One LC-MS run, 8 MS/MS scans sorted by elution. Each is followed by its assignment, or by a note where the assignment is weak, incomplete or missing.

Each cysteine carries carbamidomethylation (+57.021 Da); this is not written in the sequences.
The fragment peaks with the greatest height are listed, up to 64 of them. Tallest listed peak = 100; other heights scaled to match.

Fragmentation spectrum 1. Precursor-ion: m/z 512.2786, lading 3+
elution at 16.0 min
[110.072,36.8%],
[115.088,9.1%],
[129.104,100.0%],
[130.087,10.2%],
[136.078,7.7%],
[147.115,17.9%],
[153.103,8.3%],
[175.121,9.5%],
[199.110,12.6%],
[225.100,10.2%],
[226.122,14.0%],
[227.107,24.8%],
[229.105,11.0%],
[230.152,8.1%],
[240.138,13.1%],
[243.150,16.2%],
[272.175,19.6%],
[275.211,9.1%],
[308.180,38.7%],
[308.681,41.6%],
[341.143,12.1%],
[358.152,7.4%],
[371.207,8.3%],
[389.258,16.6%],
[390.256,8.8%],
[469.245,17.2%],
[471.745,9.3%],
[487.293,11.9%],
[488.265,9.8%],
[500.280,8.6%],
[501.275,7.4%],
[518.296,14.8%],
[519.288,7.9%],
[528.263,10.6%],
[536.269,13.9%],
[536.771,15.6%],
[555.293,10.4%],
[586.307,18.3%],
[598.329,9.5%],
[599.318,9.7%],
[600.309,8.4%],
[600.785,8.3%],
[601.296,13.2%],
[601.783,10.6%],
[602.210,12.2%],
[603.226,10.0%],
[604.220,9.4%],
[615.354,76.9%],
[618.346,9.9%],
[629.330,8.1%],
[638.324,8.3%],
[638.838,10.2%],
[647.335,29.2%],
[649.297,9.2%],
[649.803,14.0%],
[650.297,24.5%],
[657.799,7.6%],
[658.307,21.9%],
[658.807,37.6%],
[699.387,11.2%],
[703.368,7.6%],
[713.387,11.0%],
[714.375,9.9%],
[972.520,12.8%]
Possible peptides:
1. AGLPSHSSVISQHSK, probability 0.90
Peak assignments:
imm H	110.072
y_1-18	129.104
y_1-17	130.087
y_1	147.115
y_3	371.207
y_10(2+)	555.293
y_12(2+)	647.335
y_6	699.387
y_9	972.520

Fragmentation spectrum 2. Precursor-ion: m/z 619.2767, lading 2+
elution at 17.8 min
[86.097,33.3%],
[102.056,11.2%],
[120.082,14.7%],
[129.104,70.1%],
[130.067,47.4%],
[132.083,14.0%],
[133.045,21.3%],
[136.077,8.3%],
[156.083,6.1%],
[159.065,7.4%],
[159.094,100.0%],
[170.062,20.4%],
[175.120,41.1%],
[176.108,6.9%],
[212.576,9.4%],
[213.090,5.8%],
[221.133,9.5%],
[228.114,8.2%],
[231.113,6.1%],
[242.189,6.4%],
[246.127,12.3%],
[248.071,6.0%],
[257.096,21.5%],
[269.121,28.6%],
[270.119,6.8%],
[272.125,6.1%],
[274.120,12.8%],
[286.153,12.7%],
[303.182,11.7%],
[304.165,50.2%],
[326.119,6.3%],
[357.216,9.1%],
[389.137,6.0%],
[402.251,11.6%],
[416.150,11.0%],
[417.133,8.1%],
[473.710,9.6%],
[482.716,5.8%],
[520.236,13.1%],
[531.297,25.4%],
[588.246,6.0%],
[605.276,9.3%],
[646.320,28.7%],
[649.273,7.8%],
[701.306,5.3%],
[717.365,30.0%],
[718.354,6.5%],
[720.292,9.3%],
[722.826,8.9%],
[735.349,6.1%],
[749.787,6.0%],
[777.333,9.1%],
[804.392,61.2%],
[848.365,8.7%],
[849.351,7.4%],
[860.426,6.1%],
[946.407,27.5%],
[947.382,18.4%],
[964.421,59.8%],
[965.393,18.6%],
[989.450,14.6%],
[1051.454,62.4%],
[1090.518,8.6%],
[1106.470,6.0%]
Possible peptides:
1. WSCSADEVQR, probability 0.99
Peak assignments:
imm E	102.056
imm C(cam)	133.045
imm W	159.094
y_1	175.120
a_2	246.127
int(SC)	248.071
b_2	274.120
y_2-17	286.153
y_2	303.182
y_3	402.251
y_8-18(2+)	473.710
y_8(2+)	482.716
y_4	531.297
y_5	646.320
y_6	717.365
y_7	804.392
y_8-18	946.407
y_8	964.421
y_9	1051.454

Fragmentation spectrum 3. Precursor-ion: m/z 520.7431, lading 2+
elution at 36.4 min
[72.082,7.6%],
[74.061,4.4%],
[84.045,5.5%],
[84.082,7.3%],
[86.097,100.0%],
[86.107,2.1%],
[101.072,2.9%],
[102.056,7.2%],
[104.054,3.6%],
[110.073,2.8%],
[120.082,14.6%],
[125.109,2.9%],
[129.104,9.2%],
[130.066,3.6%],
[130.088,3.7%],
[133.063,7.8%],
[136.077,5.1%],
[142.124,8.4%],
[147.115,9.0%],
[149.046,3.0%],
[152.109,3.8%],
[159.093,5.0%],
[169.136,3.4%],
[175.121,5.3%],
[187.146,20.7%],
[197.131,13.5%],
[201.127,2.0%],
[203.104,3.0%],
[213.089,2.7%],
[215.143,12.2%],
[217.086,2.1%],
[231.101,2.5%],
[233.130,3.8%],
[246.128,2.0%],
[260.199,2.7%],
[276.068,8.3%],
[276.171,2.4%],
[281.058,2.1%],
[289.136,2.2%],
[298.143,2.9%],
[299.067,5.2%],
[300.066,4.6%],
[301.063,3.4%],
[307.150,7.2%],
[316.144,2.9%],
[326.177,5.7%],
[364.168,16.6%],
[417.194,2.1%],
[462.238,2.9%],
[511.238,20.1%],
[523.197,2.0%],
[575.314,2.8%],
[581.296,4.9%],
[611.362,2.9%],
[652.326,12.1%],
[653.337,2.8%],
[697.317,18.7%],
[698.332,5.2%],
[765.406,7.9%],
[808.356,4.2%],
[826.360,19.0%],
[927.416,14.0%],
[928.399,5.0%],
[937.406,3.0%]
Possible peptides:
1. DCLAFQMR, probability 0.65
2. another sequence or form, probability 0.35
Peak assignments:
imm Q-17	84.045
imm L/I	86.097
imm Q	101.072
imm M	104.054
imm F	120.082
y_1	175.121
b_2	276.068
y_2-17	289.136
y_3-17	417.194
y_4	581.296
y_5	652.326
y_6	765.406

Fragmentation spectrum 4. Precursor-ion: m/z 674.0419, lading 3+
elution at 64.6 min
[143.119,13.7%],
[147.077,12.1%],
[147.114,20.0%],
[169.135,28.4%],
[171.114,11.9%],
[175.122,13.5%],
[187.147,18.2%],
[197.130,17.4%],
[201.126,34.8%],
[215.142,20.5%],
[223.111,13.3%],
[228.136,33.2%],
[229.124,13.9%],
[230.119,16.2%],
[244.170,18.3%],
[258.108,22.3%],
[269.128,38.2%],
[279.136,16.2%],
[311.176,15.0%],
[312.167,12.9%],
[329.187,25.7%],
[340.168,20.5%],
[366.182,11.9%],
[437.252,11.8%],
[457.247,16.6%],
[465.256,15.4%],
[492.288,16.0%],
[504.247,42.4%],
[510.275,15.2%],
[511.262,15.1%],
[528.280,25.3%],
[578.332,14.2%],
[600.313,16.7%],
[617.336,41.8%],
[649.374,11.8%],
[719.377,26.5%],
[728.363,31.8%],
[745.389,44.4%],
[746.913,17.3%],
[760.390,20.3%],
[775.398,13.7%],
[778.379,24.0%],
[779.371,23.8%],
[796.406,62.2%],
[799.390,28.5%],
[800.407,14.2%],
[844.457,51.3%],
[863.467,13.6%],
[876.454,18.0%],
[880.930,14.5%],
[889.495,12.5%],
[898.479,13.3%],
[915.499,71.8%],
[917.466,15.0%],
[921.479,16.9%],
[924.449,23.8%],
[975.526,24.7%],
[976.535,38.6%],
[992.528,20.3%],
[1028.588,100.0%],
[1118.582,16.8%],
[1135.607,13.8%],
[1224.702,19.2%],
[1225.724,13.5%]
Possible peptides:
1. GGLTQAPGNPVLAVQINQDK, probability 0.99
Peak assignments:
int(GL-28)	143.119
y_1	147.114
int(PV-28)	169.135
int(GL)	171.114
int(LT-28)	187.147
int(PV)	197.130
int(LT)	215.142
b_3	228.136
int(PGN)	269.128
b_4-18	311.176
b_4	329.187
int(APGN)	340.168
int(PGNP)	366.182
b_5	457.247
y_4	504.247
b_6-18	510.275
b_6-17	511.262
b_6	528.280
int(PGNPVL)	578.332
y_5-17	600.313
y_5	617.336
y_6-17	728.363
y_6	745.389
y_14(2+)	746.913
b_9-18	778.379
b_9-17	779.371
b_9	796.406
y_7	844.457
y_8-17	898.479
y_8	915.499
b_11	992.528
y_9	1028.588
y_11	1224.702

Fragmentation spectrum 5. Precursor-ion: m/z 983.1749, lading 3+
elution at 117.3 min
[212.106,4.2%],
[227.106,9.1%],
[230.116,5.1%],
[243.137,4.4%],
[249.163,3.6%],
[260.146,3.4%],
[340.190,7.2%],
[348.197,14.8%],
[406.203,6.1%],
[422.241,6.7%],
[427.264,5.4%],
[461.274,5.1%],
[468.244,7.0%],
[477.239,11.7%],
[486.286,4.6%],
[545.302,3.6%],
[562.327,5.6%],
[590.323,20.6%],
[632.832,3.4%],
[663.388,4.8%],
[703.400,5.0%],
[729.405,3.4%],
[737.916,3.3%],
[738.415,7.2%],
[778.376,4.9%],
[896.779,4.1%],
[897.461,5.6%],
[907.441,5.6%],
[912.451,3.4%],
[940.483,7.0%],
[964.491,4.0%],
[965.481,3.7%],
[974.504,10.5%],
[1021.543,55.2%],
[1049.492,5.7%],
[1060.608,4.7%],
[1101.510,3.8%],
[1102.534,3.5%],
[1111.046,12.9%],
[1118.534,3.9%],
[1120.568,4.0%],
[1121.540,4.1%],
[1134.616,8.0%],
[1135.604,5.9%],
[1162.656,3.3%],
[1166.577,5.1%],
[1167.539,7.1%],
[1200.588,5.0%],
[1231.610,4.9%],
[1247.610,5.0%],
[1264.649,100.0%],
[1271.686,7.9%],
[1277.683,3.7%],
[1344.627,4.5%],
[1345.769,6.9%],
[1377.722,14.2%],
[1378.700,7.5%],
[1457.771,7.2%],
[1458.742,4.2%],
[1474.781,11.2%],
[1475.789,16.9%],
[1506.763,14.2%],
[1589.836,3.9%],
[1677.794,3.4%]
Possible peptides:
1. MKPEIQPSDTSYLWHIPLSYVTEGR, probability 0.90
Peak assignments:
b_2	260.146
int(PEI)	340.190
y_7(2+)	406.203
b_15(2+)	907.441
y_9	1021.543
y_19-17(2+)	1102.534
y_19(2+)	1111.046
y_10	1134.616
y_20-17(2+)	1166.577
y_21(2+)	1231.610
y_11	1271.686
b_24-17(2+)	1378.700
y_12	1457.771

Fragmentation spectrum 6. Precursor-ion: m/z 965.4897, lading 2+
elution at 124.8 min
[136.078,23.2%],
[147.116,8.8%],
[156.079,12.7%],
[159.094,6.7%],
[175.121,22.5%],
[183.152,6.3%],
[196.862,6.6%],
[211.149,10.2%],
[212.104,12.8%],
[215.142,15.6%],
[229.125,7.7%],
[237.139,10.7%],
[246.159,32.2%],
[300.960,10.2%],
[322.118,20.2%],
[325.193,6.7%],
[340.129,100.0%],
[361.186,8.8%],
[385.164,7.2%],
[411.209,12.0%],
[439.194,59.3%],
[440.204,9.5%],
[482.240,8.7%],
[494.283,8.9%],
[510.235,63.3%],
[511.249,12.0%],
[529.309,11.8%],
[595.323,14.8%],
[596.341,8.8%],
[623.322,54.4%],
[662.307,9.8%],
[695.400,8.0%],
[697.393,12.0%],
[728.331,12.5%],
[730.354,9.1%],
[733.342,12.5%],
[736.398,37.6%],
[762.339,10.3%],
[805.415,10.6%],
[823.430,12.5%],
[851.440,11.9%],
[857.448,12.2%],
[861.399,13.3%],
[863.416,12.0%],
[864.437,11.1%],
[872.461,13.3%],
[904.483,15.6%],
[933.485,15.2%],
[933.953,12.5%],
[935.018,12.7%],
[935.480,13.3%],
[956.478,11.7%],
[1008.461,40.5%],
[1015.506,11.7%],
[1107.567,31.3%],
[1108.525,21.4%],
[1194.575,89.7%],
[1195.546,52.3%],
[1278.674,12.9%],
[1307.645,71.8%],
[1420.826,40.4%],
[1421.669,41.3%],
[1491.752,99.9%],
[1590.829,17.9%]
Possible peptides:
1. SDHVALLSVFQAWDDAR, probability 0.99
Peak assignments:
imm W	159.094
y_1	175.121
y_2	246.159
b_3-18	322.118
b_3	340.129
y_3	361.186
b_4	439.194
a_5	482.240
b_5	510.235
a_6	595.323
b_6	623.322
y_5	662.307
y_6	733.342
b_7	736.398
b_8-18	805.415
b_8	823.430
y_7	861.399
y_15(2+)	864.437
b_9-18	904.483
prec-18(2+)	956.478
y_8	1008.461
y_10	1194.575
y_11	1307.645
y_13	1491.752
y_14	1590.829

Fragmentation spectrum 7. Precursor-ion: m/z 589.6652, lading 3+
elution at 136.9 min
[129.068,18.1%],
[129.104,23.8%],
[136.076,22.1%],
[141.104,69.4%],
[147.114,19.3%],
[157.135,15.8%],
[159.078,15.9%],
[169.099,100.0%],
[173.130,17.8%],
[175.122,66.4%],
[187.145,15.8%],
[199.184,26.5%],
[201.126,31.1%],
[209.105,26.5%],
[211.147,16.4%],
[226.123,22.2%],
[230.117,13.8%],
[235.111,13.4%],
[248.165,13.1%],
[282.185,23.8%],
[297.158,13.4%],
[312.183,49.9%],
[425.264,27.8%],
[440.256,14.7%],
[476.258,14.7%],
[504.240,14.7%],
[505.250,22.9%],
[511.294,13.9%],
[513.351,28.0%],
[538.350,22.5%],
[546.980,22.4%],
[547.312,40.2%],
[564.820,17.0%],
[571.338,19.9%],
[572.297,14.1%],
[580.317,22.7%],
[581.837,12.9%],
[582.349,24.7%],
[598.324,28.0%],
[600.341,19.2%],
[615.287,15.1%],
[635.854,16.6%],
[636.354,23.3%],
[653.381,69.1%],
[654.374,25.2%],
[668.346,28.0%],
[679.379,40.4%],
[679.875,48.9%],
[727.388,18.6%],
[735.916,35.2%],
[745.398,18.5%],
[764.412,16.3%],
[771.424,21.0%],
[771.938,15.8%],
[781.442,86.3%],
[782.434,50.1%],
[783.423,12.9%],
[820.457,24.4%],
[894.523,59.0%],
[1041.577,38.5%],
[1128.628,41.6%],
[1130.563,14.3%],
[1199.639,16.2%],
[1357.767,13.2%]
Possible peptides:
1. GAPAISAASFLQDLIHR, probability 0.99
Peak assignments:
b_2	129.068
y_1	175.122
b_3	226.123
int(SAA)	230.117
int(PAI)	282.185
b_4	297.158
y_2	312.183
y_3	425.264
int(PAISA)	440.256
int(SFLQ)	476.258
int(PAISAA)	511.294
y_4	538.350
y_15(3+)	546.980
y_15(3+) iso1	547.312
y_9(2+)	564.820
y_10(2+)	600.341
y_11(2+)	635.854
y_5-17	636.354
y_5	653.381
y_12(2+)	679.379
y_12(2+) iso1	679.875
y_13-17(2+)	727.388
y_13(2+)	735.916
y_6-17	764.412
y_14(2+)	771.424
y_6	781.442
y_7	894.523
y_8	1041.577
y_9	1128.628
y_10	1199.639

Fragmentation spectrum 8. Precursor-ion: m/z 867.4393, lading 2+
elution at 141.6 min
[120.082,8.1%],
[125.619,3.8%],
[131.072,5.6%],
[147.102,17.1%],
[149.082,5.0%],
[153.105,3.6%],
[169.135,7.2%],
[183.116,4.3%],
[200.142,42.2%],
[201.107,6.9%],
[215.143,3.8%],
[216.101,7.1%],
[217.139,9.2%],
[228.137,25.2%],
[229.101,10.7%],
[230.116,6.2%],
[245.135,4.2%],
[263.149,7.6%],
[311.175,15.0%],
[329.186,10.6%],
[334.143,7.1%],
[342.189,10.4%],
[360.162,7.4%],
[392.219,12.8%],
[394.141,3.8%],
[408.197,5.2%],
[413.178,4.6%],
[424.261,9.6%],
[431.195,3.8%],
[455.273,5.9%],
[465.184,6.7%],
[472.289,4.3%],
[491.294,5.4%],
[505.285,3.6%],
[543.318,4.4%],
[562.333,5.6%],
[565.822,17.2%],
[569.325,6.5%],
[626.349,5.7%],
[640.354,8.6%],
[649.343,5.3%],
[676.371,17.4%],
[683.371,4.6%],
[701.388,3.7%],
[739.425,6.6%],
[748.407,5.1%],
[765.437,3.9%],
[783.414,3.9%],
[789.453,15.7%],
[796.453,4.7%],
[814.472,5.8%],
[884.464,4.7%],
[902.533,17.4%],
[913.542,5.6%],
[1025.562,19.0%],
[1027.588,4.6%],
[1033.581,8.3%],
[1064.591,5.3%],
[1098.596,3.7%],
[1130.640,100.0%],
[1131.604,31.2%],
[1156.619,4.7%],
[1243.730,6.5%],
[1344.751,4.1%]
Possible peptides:
1. IMDFAMPYFIQVMK, probability 0.45
2. another sequence or form, probability 0.55
Peak assignments:
imm F	120.082
a_2	217.139
b_2	245.135
b_3	360.162
y_4	505.285
y_6-17	748.407
y_6	765.437
y_8	1025.562
y_9	1156.619

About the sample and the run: Organism of origin: Homo sapiens. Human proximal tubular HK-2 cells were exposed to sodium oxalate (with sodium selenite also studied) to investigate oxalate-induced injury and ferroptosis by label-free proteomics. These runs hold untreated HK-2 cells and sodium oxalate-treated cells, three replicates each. Sample details: strain: HK-2; material: cells. Protein digestion was performed with trypsin. The instrument in this experiment was Q Exactive; ions were fragmented by HCD.